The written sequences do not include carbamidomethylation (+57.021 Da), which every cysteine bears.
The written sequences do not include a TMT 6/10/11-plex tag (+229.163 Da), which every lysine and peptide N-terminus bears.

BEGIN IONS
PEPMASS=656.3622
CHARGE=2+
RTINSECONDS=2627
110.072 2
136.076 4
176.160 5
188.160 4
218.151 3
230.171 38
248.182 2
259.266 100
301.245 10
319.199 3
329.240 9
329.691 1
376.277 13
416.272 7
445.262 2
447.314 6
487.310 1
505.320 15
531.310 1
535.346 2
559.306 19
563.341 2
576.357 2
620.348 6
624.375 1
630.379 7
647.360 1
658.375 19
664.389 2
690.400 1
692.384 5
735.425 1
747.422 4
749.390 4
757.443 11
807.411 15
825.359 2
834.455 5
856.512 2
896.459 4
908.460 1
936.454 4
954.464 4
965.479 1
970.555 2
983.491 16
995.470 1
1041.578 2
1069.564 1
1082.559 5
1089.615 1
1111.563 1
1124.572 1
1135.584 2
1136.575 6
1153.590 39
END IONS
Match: VSFEDEK [0.99]
Mods: only the fixed ones; Molecular formula: C53[13C]8H96N10[15N]2O19; Theoretical neutral mass: 1310.7124 Da; Precursor mass error: -1.9 ppm; Cleavages seen: 6 of 6; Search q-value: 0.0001; Source protein: Large ribosomal subunit protein uL1 (rplA, Q06797); Location: 178-184; Taxon: Bacillus subtilis; Neutral mass: 1310.710 Da; Order taken from the database: none
Peak identities: 376.277 [y1+] | 505.320 [y2+] | 620.348 [y3+] | 749.390 [y4+] | 896.459 [y5+] | 983.491 [y6+] | 329.240 [b1+] | 416.272 [b2+] | 563.341 [b3+] | 692.384 [b4+] | 807.411 [b5+] | 936.454 [b6+] | 487.310 [y2-H2O+] | 965.479 [y6-H2O+] | 301.245 [a1+] | 535.346 [a3+] | 664.389 [a4+] | 908.460 [a6+] | 647.360 [p-H2O++] | 230.171 [tag ion]
Another precursor seems to contribute: SGANVVVNYSGNEAK/3 at m/z 656.36, with 445.262 [b3+] | 447.314 [y2+] | 559.306 [b4+] | 576.357 [y3+] | 658.375 [b5+] | 690.400 [y4+] | 747.422 [y5+] | 757.443 [b6+] | 834.455 [y6+] | 856.512 [b7+] | 970.555 [b8+] | 1111.563 [y8+]

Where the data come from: The biological material was derived from Bacillus subtilis PY79. Digestion of the proteins employed trypsin. Instrument used: Orbitrap Fusion.